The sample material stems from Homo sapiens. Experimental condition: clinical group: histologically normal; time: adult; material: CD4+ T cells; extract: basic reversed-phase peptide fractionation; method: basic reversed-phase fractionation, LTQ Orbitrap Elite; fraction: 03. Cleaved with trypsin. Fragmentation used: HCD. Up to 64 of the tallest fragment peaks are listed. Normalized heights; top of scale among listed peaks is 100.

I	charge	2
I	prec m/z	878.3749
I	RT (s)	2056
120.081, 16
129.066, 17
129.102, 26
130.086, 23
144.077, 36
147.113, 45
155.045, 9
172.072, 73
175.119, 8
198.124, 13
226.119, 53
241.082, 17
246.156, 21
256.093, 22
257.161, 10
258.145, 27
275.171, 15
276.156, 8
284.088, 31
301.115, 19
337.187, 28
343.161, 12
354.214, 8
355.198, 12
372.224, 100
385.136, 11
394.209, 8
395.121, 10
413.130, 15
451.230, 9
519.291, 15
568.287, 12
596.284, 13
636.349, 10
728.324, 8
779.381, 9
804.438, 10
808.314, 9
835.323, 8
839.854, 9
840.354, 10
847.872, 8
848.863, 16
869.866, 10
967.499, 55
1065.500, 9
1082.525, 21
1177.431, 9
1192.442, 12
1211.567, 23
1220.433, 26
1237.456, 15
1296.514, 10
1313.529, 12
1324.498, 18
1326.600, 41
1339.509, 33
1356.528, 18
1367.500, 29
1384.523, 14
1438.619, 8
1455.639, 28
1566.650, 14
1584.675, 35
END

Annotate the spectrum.
y1 at 147.113; y2 at 275.171; y3 at 372.224; y4 at 519.291; y6 at 804.438; y7 at 967.499; y8 at 1082.525; y9 at 1211.567; y10 at 1326.600; y11 at 1455.639; y11 2+ at 728.324; y12 at 1584.675; b1 at 172.072; b2 at 301.115; b9 at 1237.456; b10 at 1384.523; y1-H2O at 129.102; y1-NH3 at 130.086; y2-H2O at 257.161; y2-NH3 at 258.145; y3-H2O at 354.214; y3-NH3 at 355.198; y6-NH3 2+ at 394.209; y8-NH3 at 1065.500; y11-NH3 at 1438.619; b2-NH3 at 284.088; b3-NH3 at 413.130; b9-NH3 at 1220.433; b10-NH3 at 1367.500; a1 at 144.077; a10 at 1356.528; precursor-NH3 2+ at 869.866; internal PQ-CO at 198.124; internal PQ at 226.119; internal YREF at 596.284; immonium F at 120.081

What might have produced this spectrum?
[+43.0058]-QEEDEDYREFPQK, high

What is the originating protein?
Zinc finger protein 512 (ZNF512, Q96ME7), residues 107 to 119.

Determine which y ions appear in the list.
y1, y2, y3, y4, y6, y7, y8, y9, y10, y11 and y12.

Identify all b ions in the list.
b1, b2, b9 and b10.